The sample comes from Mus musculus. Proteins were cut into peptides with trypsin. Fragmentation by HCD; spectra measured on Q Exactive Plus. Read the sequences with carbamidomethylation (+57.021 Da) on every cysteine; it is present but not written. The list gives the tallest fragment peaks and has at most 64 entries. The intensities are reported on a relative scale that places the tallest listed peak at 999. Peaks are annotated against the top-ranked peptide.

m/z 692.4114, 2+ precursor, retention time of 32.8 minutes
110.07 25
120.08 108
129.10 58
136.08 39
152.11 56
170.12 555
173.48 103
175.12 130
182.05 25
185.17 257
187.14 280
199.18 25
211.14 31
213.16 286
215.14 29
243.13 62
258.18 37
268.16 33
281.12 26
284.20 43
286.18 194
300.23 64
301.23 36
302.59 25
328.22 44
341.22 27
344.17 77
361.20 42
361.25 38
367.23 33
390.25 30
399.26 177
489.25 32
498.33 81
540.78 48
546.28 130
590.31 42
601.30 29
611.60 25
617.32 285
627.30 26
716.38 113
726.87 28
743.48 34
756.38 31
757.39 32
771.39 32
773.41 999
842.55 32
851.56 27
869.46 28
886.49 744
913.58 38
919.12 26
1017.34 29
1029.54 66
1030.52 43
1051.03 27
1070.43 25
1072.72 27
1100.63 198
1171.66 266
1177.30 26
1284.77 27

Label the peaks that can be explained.
- 175.12: y1+
- 361.20: y2+
- 489.25: y3+
- 546.28: y4+
- 617.32: y5+
- 716.38: y6+
- 773.41: y7+
- 886.49: y8+
- 1100.63: y9+
- 1171.66: y10+
- 213.16: b2+
- 284.20: b3+
- 498.33: b4+
- 344.17: y2-NH3+
- 756.38: y7-NH3+
- 869.46: y8-NH3+
- 185.17: a2+
- 258.18: AK(+86.04)-CO internal
- 286.18: AK(+86.04) internal
- 300.23: K(+86.04)L-CO internal
- 328.22: K(+86.04)L internal
- 341.22: LGVA internal
- 399.26: LAK(+86.04) internal

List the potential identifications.
VLAK(+86.04)LGVAGQWR
Estimated confidence: fairly high, 90%